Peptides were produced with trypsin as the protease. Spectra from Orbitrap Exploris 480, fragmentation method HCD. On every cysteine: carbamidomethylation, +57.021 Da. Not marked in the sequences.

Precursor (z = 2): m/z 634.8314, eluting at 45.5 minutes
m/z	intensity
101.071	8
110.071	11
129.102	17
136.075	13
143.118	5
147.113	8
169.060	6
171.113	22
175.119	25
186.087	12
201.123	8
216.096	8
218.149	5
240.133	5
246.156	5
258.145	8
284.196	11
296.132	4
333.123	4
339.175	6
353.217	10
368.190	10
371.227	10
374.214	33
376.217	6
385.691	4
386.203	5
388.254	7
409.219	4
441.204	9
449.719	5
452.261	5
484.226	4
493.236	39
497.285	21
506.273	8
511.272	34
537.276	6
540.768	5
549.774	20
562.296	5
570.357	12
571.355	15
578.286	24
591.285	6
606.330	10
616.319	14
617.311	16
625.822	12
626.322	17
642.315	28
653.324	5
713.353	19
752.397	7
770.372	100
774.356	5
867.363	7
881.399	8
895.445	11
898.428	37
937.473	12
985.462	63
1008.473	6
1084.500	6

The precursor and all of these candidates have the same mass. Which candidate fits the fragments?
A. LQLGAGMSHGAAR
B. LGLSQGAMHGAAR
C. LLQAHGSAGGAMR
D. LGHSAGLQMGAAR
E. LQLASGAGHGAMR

B; LGLSQGAMHGAAR.

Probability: 99%
Ions assigned: y8 (770.372) | y10 (985.462) | y10(2+) (493.236) | y9 (898.428) | y5 (511.272) | y4 (374.214) | y6 (642.315) | y1 (175.119) | y12(2+) (578.286) | b2 (171.113) | y11(2+) (549.774) | y7 (713.353) | parent-NH3(2+) (626.322) | parent-H2O(2+) (625.822) | int QG (186.087) | immonium H (110.071) | b9 (895.445) | b3 (284.196) | b4-H2O (353.217) | b4 (371.227) | y9-NH3(2+) (441.204) | int SQ (216.096) | immonium Q (101.071) | y9-NH3 (881.399) | int LS (201.123) | int GLS (258.145) | y9(2+) (449.719) | y2 (246.156) | int GLS-H2O (240.133) | int GLSQ (386.203) | y11-H2O(2+) (540.768) | a2 (143.118) | y8(2+) (385.691) | y10-H2O(2+) (484.226)